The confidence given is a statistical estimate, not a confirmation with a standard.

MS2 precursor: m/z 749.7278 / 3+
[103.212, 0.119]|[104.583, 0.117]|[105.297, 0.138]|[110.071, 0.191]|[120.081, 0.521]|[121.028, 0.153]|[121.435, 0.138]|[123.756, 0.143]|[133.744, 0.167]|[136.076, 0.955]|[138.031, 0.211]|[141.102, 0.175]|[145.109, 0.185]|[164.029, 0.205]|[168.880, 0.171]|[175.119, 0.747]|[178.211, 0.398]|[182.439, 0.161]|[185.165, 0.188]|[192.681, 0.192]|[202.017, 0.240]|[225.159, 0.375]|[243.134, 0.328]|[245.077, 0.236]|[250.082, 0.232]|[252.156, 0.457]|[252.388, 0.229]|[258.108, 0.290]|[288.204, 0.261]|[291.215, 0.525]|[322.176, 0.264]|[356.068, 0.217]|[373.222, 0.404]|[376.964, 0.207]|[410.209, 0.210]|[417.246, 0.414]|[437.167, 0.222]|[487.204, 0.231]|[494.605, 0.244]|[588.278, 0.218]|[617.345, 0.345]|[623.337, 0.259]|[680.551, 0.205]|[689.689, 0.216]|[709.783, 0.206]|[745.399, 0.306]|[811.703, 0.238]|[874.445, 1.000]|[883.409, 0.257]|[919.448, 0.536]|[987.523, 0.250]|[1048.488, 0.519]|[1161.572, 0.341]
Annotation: 175.119 = y1+; 288.204 = y2+; 417.246 = y3+; 919.448 = y8+; 1048.488 = y9+; 1161.572 = y10+; 373.222 = b2+; 617.345 = b4+; 745.399 = b5+; 874.445 = b6+; 987.523 = b7+; 120.081 = immonium F; 145.109 = cleaved tag
Candidates: {"(+144.10)-LDPFQELVLESNSVDELR": "99%"}
Modifications: an iTRAQ 4-plex tag on the N-terminus
Monoisotopic mass: 2246.1552 Da
Cleavages seen: 11 of 17
Observed mass: 2246.162 Da

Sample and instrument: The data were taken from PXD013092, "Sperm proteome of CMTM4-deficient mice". The sample is from Mus musculus. The sample: material: sperm; itraq mix: Cmtm4 knockout and wild type. Digestion: trypsin. Instrument used: Q Exactive.